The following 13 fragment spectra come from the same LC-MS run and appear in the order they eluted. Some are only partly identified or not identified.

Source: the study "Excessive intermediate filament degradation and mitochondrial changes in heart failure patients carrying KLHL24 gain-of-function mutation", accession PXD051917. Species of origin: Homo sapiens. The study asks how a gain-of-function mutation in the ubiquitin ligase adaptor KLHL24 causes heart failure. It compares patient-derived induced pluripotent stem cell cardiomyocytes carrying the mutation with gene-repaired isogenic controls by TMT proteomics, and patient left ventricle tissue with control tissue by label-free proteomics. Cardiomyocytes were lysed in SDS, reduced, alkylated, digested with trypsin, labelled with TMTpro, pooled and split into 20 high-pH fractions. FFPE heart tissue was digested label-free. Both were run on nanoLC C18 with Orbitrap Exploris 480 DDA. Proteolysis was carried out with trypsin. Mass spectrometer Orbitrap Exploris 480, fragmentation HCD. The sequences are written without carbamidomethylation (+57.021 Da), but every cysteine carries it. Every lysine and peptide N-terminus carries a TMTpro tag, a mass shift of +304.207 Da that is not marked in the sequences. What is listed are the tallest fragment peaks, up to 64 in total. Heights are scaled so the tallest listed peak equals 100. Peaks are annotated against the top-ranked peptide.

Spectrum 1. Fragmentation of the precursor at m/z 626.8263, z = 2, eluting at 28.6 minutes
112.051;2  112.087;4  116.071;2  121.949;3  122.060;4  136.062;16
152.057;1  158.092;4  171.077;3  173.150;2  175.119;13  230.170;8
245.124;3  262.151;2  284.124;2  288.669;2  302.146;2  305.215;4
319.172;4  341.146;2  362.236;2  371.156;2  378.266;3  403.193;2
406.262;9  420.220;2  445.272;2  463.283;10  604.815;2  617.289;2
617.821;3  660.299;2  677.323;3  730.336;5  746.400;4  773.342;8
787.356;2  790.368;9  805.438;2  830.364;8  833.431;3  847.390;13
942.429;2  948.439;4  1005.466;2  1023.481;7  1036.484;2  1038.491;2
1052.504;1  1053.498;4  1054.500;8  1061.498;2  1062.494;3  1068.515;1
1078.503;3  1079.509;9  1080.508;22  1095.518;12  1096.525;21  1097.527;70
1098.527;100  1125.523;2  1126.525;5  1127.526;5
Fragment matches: y1 (175.119) | y2 (262.151) | y3 (319.172) | y4 (420.220) | y7 (677.323) | y8 (790.368) | y9 (847.390) | b1 (406.262) | b2 (463.283) | b5 (746.400) | b6 (833.431) | y1-17 (158.092) | y2-17 (245.124) | y3-17 (302.146) | y4-17 (403.193) | y7-17 (660.299) | y8-17 (773.342) | y9-17 (830.364) | b2-18 (445.272) | a1 (378.266) | a6 (805.438) | parent-18^2 (617.821) | internal GP[Oxidation]P[Oxidation] (284.124) | internal GP[Oxidation]P[Oxidation]G (341.146) | internal P[Oxidation]P[Oxidation]GS (371.156) | Imm-R-17 (112.087) | whole tag (305.215)
Suggested sequence: TGP[Oxidation]P[Oxidation]GSTGSR - favoured

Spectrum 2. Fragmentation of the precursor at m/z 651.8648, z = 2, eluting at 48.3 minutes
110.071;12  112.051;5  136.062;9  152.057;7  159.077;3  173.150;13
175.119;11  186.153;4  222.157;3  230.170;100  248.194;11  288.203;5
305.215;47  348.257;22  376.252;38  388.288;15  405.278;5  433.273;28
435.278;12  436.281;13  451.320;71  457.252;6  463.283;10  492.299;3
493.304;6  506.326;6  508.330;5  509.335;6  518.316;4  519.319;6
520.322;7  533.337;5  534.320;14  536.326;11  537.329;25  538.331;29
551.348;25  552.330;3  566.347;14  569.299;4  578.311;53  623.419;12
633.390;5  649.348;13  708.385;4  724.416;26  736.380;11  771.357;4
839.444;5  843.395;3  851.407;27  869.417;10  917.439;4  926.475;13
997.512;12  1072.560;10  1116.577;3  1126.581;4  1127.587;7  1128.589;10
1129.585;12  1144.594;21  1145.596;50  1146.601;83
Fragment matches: y1 (451.320) | y2 (566.347) | y4 (724.416) | y5 (839.444) | y6 (926.475) | b1 (376.252) | b2 (463.283) | b3 (578.311) | b4 (649.348) | b5 (736.380) | b6 (851.407) | a1 (348.257) | a5 (708.385) | whole tag (305.215)
Suggested sequence: ASDASDK via the M+1 peak - secure
Mods: only the fixed ones | Taxon: Homo sapiens | Stretches of unproven order: none

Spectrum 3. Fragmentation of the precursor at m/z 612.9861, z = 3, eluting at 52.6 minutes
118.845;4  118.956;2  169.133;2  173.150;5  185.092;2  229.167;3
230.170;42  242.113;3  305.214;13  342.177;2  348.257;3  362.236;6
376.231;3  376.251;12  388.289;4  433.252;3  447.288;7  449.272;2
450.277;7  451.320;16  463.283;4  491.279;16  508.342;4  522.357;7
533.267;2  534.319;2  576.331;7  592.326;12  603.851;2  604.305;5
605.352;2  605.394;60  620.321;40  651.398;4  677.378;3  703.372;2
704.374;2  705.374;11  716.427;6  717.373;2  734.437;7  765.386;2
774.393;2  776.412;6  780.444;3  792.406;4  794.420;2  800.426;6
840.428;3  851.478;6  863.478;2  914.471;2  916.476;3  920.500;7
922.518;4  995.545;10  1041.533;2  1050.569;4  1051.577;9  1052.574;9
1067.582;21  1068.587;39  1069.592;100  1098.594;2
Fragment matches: y5 (533.267) | y6 (604.305) | y7 (703.372) | y8 (800.426) | y11 (1041.533) | b1 (376.251) | b2 (447.288) | b3 (534.319) | y3-17 (342.177) | a1 (348.257) | whole tag (305.214) | y7+i (704.374)
Suggested sequence: AASSSSPGSPVASSPSR via the M+1 peak - probable
Mods: only the fixed ones | Taxon: Homo sapiens | Stretches of unproven order: P7-S9, S13-R17

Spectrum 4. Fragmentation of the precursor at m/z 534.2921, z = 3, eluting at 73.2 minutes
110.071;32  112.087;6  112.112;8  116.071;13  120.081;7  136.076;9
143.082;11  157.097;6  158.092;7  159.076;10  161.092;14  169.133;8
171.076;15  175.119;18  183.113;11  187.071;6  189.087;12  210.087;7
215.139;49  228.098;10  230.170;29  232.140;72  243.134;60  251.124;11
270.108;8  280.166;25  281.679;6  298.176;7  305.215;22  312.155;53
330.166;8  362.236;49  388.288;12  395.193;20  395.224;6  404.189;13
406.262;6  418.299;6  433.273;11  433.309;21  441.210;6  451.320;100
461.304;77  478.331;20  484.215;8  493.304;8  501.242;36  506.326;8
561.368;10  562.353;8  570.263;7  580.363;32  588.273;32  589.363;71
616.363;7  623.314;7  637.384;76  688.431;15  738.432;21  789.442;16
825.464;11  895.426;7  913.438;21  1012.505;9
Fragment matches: y1 (175.119) | y2 (232.140) | y4 (404.189) | y5 (501.242) | y5^2 (251.124) | y6 (588.273) | y9 (913.438) | y10 (1012.505) | b1 (362.236) | b2 (461.304) | b3 (589.363) | b4 (688.431) | y1-17 (158.092) | y5-17 (484.215) | y6-18 (570.263) | y9-18 (895.426) | a2 (433.309) | a3 (561.368) | internal PGD (270.108) | internal ISP-18 (280.166) | internal ISP (298.176) | internal VET[Dehydrated] (312.155) | Imm-R-17 (112.087) | whole tag (305.215)
Suggested sequence: GVQVET[Dehydrated]ISPGDGR - favoured; GVQVE[Dehydrated]TISPGDGR - outside chance
These differ only in where the modification sits.
Taxon: Homo sapiens

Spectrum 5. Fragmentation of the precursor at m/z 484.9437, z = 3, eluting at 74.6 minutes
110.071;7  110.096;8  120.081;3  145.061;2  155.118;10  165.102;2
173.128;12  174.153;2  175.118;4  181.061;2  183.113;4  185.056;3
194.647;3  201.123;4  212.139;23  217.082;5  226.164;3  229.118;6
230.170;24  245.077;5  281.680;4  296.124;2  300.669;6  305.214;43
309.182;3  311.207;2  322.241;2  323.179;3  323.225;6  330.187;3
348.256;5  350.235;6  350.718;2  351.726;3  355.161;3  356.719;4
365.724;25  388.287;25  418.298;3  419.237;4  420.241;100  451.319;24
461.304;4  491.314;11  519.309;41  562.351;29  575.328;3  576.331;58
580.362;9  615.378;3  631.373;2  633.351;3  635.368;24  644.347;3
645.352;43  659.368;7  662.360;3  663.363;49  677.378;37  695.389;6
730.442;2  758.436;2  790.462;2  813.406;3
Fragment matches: no assignments
Suggested sequence: no peptide assigned

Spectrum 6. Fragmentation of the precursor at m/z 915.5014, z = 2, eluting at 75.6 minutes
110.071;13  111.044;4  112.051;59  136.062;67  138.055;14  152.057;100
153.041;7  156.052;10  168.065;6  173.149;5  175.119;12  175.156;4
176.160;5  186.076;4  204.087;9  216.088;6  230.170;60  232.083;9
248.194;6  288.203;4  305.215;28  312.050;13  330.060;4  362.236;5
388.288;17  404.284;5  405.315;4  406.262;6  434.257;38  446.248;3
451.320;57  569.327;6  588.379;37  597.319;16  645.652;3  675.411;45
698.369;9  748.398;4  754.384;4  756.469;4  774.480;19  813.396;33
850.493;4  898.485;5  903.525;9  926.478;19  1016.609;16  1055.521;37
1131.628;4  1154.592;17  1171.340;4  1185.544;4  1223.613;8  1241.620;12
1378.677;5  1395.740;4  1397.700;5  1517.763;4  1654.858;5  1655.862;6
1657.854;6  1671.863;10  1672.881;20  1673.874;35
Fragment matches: y1 (451.320) | y2 (588.379) | y3 (675.411) | y4 (774.480) | y5 (903.525) | y6 (1016.609) | y7 (1131.628) | y9 (1395.740) | b1 (434.257) | b2 (597.319) | b3 (698.369) | b4 (813.396) | b5 (926.478) | b6 (1055.521) | b7 (1154.592) | b8 (1241.620) | b9 (1378.677) | y4-18 (756.469) | b8-18 (1223.613) | a1 (406.262) | a2 (569.327) | a5 (898.485) | Imm-H (110.071) | whole tag (305.215)
Suggested sequence: EYTDLEVSHK via the M+1 peak - secure
Mods: only the fixed ones | Taxon: Homo sapiens | Stretches of unproven order: none

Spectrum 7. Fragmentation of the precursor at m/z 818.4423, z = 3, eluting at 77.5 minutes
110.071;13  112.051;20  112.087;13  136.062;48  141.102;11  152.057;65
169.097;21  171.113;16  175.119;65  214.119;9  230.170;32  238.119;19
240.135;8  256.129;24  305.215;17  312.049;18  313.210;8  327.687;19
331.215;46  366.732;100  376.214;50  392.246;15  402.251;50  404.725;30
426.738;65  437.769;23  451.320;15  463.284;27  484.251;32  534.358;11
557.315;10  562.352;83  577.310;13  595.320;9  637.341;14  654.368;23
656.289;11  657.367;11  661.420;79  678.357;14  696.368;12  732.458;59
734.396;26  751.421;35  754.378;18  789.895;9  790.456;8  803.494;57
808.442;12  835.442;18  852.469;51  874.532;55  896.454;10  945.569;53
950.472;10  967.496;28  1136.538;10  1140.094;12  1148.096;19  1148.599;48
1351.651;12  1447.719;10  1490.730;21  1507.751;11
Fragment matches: y1 (175.119) | y4 (557.315) | y5 (654.368) | y5^2 (327.687) | y6 (751.421) | y6^2 (376.214) | y7 (852.469) | y7^2 (426.738) | y8 (967.496) | y8^2 (484.251) | y14 (1507.751) | y14^2 (754.378) | y15^2 (789.895) | y18^2 (896.454) | b1 (392.246) | b2 (463.284) | b3 (562.352) | b4 (661.420) | b5 (732.458) | b6 (803.494) | b7 (874.532) | b8 (945.569) | y2-18 (313.210) | y5-17 (637.341) | y6-17 (734.396) | y7-17 (835.442) | y8-17 (950.472) | y10-17 (1136.538) | y14-17 (1490.730) | a3 (534.358) | internal AP-28 (141.102) | internal AP (169.097) | internal AV (171.113) | internal AAA (214.119) | internal PAS-18 (238.119) | internal AAP (240.135) | internal PAS (256.129) | internal PPPER (577.310) | Imm-R-17 (112.087) | whole tag (305.215)
Suggested sequence: SAVVAAAAPASVADDTPPPERR via the M+1 peak - secure
Mods: only the fixed ones | Taxon: Homo sapiens | Stretches of unproven order: P9-D14, P19-R21

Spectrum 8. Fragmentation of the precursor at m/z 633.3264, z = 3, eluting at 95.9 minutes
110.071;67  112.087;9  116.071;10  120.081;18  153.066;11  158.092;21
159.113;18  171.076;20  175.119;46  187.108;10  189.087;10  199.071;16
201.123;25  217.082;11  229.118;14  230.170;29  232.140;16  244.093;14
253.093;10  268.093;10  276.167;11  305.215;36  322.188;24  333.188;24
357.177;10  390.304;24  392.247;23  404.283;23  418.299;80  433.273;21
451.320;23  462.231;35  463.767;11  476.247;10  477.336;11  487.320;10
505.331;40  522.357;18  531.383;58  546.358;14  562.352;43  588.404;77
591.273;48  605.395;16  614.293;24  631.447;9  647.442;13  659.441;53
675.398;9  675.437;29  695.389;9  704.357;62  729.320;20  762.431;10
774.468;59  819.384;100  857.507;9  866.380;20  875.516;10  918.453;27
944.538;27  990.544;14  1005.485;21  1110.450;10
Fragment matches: y1 (175.119) | y2 (322.188) | y4 (614.293) | y5 (729.320) | y6 (866.380) | y8 (1110.450) | b1 (404.283) | b2 (505.331) | b3 (562.352) | b4 (675.437) | y1-17 (158.092) | b2-18 (487.320) | a2 (477.336) | a4 (647.442) | Imm-H (110.071) | Imm-R-17 (112.087) | Imm-F (120.081) | whole tag (305.215)
Suggested sequence: VTGLIEN[Deamidated]HDYEFR - secure
Mods: deamidation on N7 | Taxon: Homo sapiens | Stretches of unproven order: E6-N7, Y10-E11

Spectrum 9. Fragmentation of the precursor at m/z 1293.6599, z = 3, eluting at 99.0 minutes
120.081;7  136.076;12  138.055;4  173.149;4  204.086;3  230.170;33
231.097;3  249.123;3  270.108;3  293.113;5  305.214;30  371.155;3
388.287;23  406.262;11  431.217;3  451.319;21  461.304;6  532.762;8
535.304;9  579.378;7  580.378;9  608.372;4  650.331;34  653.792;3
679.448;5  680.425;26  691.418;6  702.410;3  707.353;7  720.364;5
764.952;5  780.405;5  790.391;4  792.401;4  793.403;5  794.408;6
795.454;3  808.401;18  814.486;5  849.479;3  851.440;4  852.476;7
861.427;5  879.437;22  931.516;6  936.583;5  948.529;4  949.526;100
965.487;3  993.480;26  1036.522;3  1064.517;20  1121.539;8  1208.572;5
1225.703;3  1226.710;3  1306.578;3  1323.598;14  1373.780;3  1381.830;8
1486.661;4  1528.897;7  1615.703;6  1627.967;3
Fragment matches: y1 (451.319) | y2 (579.378) | y3 (680.425) | y4 (795.454) | y5 (852.476) | y6 (949.526) | y7 (1381.830) | y7^2 (691.418) | y8 (1528.897) | y8^2 (764.952) | y9 (1627.967) | y9^2 (814.486) | b1 (406.262) | b2 (535.304) | b3 (650.331) | b4 (707.353) | b5 (808.401) | b6 (879.437) | b7 (993.480) | b8 (1064.517) | b9 (1121.539) | b10 (1208.572) | b11 (1323.598) | b12 (1486.661) | b13 (1615.703) | y6-18 (931.516) | b5-18 (790.391) | b6-18 (861.427) | b11-17 (1306.578) | a5 (780.405) | a6 (851.440) | a7 (965.487) | a8 (1036.522) | internal TE (231.097) | internal FT (249.123) | internal PGD (270.108) | internal YE (293.113) | internal PGDT (371.155) | internal FK (580.378) | internal VFK (679.448) | internal KPGD (702.410) | Imm-F (120.081) | Imm-Y (136.076) | whole tag (305.214)
Suggested sequence: TEDGTANAGSDYEFTEGTVVFKPGDTQK via the M+2 peak - secure
Mods: only the fixed ones | Taxon: Homo sapiens | Stretches of unproven order: F14-V19

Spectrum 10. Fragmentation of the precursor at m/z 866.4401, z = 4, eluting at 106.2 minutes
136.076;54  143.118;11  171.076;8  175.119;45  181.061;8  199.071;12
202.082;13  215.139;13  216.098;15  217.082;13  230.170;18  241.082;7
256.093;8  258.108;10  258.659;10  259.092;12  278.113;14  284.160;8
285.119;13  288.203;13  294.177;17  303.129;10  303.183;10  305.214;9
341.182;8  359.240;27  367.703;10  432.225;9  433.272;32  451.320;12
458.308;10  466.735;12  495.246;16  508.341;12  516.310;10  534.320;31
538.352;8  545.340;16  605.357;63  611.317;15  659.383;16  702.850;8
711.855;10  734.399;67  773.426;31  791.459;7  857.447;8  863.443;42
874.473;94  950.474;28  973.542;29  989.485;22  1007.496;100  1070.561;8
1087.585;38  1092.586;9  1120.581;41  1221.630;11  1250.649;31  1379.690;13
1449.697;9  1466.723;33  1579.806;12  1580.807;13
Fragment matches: y1 (175.119) | y2 (288.203) | y3 (359.240) | y4 (458.308) | y5 (545.340) | y6 (659.383) | y7 (773.426) | y8 (874.473) | y9 (973.542) | y10 (1087.585) | y11 (1250.649) | y12 (1379.690) | y13 (1466.723) | y14 (1579.806) | b1 (433.272) | b2 (534.320) | b3 (605.357) | b4 (734.399) | b5 (863.443) | b6 (950.474) | b7 (1007.496) | b8 (1120.581) | b9 (1221.630) | y8-17 (857.447) | y10-17 (1070.561) | y13-17 (1449.697) | b2-18 (516.310) | b7-18 (989.485) | a8 (1092.586) | internal ES-18 (199.071) | internal NS (202.082) | internal IT (215.139) | internal TN (216.098) | internal ES (217.082) | internal EE-18 (241.082) | internal EE (259.092) | internal YN (278.113) | internal TNS-18 (285.119) | internal TNS (303.129) | Imm-Y (136.076) | whole tag (305.214) | y14+i (1580.807)
Suggested sequence: QTAEESGITNSASSTLLSEYNVTNNSVALR via the M+2 peak - secure
Mods: only the fixed ones | Taxon: Homo sapiens | Stretches of unproven order: N10-L16

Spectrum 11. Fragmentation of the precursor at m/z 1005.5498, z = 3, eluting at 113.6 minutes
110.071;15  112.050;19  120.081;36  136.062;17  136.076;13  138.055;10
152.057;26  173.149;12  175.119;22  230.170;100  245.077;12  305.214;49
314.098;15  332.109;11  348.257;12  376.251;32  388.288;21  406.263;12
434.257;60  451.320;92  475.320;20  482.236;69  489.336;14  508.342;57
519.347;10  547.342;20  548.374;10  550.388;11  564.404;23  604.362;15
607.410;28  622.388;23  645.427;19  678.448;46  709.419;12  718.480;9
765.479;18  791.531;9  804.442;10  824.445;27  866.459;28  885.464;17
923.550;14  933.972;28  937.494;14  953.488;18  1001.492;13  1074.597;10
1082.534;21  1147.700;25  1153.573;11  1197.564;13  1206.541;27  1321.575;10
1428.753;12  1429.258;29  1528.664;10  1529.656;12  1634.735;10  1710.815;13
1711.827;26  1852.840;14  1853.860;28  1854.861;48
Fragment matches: y1 (451.320) | y2 (508.342) | y3 (607.410) | y4 (678.448) | y5 (791.531) | y8 (1147.700) | y17^2 (1074.597) | b1 (434.257) | b2 (547.342) | b3 (604.362) | b5 (866.459) | b6 (937.494) | b8 (1153.573) | b14^2 (933.972) | a1 (406.263) | a2 (519.347) | Imm-F (120.081) | whole tag (305.214)
Suggested sequence: ELGFDASEVELTRN[Deamidated]NELIAVGK via the M+1 peak - probable
Mods: deamidation on N14 | Taxon: Homo sapiens | Stretches of unproven order: F4-D5, S7-E8, V9-N14, N15-L17

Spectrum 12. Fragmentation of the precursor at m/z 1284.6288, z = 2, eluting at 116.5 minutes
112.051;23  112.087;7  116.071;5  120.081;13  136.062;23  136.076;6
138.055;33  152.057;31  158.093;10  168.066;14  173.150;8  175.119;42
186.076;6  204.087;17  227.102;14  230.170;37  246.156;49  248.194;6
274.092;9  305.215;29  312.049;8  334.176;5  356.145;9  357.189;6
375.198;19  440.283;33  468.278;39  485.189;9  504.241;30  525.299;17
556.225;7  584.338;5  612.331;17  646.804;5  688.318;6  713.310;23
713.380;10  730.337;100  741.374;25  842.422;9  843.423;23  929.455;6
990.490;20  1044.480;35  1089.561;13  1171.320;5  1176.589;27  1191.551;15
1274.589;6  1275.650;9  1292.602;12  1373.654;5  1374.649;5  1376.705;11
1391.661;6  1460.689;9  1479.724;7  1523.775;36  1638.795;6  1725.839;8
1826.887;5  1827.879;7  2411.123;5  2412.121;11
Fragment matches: y1 (175.119) | y2 (246.156) | y3 (375.198) | y4 (504.241) | y6 (730.337) | y7 (843.423) | y8 (990.490) | y9 (1089.561) | y10 (1176.589) | y11 (1275.650) | y12 (1376.705) | y13 (1523.775) | y14 (1638.795) | y15 (1725.839) | y16 (1826.887) | b1 (468.278) | b2 (525.299) | b3 (612.331) | b4 (741.374) | b5 (842.422) | b6 (929.455) | b7 (1044.480) | b8 (1191.551) | b9 (1292.602) | b10 (1391.661) | y1-17 (158.093) | y3-18 (357.189) | y6-17 (713.310) | b9-18 (1274.589) | b10-18 (1373.654) | b11-18 (1460.689) | a1 (440.283) | a3 (584.338) | a4 (713.380) | internal PE (227.102) | internal SVF (334.176) | internal PEE (356.145) | internal PEEE (485.189) | internal PEEEA (556.225) | Imm-R-17 (112.087) | Imm-F (120.081) | Imm-Y (136.076) | whole tag (305.215) | b10-18+i (1374.649) | y16+i (1827.879)
Suggested sequence: YGSETSDFTVSVFIPEEEAR via the M+1 peak - secure
Mods: only the fixed ones | Taxon: Homo sapiens | Stretches of unproven order: P15-E16

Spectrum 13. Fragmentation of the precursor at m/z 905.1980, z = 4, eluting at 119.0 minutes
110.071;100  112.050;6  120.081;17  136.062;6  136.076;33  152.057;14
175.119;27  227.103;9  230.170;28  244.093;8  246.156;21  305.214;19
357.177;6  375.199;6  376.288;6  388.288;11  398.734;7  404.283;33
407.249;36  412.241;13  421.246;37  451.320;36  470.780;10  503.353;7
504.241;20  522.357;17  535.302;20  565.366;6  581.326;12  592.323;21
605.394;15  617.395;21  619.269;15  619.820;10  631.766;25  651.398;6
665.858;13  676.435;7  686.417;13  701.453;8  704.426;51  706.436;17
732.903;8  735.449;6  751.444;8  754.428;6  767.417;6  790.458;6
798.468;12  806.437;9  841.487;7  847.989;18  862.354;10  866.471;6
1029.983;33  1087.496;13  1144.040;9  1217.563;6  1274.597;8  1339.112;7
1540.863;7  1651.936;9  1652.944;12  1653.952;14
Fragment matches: y1 (175.119) | y2 (246.156) | y3 (375.199) | y4 (504.241) | y5 (619.269) | y7 (862.354) | y10^2 (631.766) | y18^2 (1029.983) | y19^2 (1087.496) | y20^2 (1144.040) | y21^2 (1217.563) | y22^2 (1274.597) | y23^2 (1339.112) | b1 (404.283) | b2 (503.353) | b3 (617.395) | b4 (704.426) | b5 (841.487) | b5^2 (421.246) | b6^2 (470.780) | b7^2 (535.302) | b8^2 (592.323) | b9^2 (665.858) | b4-18 (686.417) | b5-18^2 (412.241) | a1 (376.288) | a4 (676.435) | internal EN (244.093) | internal LDGA (357.177) | Imm-H (110.071) | Imm-F (120.081) | whole tag (305.214)
Suggested sequence: VVNSHVENFLDGALVLEVDERDQDDEEAR via the M+1 peak - secure
Mods: only the fixed ones | Taxon: Homo sapiens | Stretches of unproven order: G12-D19, E20-D22, Q23-D24